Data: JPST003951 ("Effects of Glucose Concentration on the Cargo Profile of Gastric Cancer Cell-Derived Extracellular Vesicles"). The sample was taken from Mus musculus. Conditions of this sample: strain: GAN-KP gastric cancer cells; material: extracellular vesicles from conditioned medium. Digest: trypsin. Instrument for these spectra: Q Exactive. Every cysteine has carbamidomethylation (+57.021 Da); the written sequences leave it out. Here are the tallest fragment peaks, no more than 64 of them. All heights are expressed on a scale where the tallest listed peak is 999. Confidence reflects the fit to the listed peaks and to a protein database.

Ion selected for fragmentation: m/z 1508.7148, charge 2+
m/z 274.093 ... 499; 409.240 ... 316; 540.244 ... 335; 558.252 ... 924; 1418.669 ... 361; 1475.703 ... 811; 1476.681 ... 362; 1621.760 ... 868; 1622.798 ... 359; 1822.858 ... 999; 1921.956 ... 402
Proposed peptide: DVQNTFYDIVAEFGPMEHTQAVDYVK
Match confidence: 60%
Fragment matches: 558.252 -> b5 | 1621.760 -> y14 | 540.244 -> b5-H2O | 409.240 -> y3